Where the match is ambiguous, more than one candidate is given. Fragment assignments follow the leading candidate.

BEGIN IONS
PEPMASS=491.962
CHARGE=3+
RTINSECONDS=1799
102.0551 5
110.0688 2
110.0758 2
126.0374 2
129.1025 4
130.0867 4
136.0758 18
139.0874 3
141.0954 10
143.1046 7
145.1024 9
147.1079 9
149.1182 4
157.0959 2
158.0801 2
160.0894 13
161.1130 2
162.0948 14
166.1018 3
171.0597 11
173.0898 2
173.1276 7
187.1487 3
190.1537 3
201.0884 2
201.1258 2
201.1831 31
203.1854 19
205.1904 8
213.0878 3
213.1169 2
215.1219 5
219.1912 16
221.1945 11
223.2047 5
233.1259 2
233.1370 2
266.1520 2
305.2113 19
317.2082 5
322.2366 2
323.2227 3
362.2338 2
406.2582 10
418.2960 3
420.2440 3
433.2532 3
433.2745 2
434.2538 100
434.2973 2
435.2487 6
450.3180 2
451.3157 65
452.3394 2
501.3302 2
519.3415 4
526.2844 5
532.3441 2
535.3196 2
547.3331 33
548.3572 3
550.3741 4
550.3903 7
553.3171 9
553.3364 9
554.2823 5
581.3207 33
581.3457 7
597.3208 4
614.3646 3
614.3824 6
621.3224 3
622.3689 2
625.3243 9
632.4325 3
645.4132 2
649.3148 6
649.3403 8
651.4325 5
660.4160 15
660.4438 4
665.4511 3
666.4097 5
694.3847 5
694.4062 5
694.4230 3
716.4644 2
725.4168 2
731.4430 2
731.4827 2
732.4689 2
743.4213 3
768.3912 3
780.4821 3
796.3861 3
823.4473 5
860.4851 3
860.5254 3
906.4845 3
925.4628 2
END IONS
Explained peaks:
451.3157: y_1
550.3903: y_2
651.4325: y_3
780.4821: y_4
434.2538: b_1
581.3207: b_2
694.4062: b_3
823.4473: b_4
906.4845: b_5-H2O
406.2582: a_1
666.4097: a_3
102.0551: immonium E
305.2113: intact tag
Match: (+304.21)-EFLETVK(+304.21) (almost certain)
Modified residues: an iTRAQ 8-plex tag on the N-terminus and an iTRAQ 8-plex tag on K7
Molecular formula: C54[13C]14H112N14[15N]2O19
Calculated monoisotopic mass: 1472.8700 Da
Share of listed intensity explained: 36%
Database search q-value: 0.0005
Measured neutral mass: 1472.864 Da

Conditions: Origin (species): Mus musculus. The sample: material: cultured fibroblast cells; time: 24 h treatment; medium: DMEM with 10% fetal bovine serum; mixed in run: normal NIH-3T3 and Ras-transformed NIH-3T3 cells treated with vehicle (DMSO), geldanamycin, PU-H71 or pochoxime A. The digesting enzyme was trypsin. Tandem mass spectra were obtained on TripleTOF 5600.